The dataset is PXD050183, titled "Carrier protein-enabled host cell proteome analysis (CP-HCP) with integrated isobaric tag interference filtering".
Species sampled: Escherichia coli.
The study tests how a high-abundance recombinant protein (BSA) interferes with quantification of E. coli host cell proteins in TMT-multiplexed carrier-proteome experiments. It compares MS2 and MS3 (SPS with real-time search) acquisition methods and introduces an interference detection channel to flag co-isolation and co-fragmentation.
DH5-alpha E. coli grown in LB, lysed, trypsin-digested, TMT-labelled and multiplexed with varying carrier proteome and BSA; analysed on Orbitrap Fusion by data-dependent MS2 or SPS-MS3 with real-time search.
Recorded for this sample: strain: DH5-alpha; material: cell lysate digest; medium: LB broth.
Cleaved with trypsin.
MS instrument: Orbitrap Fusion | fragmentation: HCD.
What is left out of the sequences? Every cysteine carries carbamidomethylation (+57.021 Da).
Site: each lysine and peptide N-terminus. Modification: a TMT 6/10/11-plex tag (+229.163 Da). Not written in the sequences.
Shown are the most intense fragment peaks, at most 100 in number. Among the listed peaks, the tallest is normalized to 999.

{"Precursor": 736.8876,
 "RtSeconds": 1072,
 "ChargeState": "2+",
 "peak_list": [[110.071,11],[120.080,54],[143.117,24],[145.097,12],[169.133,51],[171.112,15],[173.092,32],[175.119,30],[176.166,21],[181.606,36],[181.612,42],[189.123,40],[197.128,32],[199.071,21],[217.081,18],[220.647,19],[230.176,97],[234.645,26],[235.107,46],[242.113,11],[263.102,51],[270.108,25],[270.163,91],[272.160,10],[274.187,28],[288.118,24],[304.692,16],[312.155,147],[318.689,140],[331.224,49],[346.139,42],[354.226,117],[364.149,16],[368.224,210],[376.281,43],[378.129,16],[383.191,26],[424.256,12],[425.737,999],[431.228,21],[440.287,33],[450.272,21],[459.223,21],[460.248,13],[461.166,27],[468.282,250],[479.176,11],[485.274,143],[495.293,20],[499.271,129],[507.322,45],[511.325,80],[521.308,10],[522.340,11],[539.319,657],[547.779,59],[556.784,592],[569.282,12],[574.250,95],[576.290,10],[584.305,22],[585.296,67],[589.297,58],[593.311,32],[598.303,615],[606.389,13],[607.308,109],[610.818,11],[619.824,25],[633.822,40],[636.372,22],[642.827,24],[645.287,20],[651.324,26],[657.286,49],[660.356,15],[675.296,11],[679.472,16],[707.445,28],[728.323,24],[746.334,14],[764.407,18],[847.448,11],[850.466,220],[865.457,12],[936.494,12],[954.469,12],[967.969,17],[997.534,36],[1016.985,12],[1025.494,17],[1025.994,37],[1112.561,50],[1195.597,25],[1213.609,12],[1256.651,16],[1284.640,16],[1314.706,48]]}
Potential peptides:
#1 THAPVDFDTAVA: 0.99
Formula: C63[13C]4H102N15[15N]O21; Monoisotopic mass: 1471.7510 Da; Precursor mass error: +6.5 ppm; Intensity explained: 72%; Bond coverage: 8 of 11; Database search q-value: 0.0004; Taxon: Escherichia coli; Neutral mass: 1471.761 Da; Peptide ends: one end was not made by the enzyme
Peak identities: immonium H 110.071; immonium F 120.080; int. TA-CO 145.097; int. PV-CO 169.133; y2-H2O 171.112; int. TA 173.092; y2 189.123; int. PV 197.128; int. DT-H2O 199.071; int. DT 217.081; int. DF-CO 235.107; int. DF 263.102; int. DTA-H2O 270.108; int. TAV 272.160; int. DTA 288.118; int. PVD 312.155; int. FDT-H2O 346.139; int. FDT 364.149; int. DFD 378.129; int. APVD 383.191; b6++ 425.737; a2 440.287; b2-H2O 450.272; int. PVDF 459.223; b2 468.282; int. DFDT 479.176; b7++ 499.271; a3 511.325; b3-H2O 521.308; b3 539.319; b8-H2O++ 547.779; b8++ 556.784; int. PVDFD 574.250; b9-H2O++ 598.303; b9++ 607.308; b10-H2O++ 633.822; b4 636.372; b10++ 642.827; int. PVDFDT 675.296; b6 850.466; b7 997.534; b8 1112.561; b9-H2O 1195.597; b9 1213.609; a10 1256.651; b10 1284.640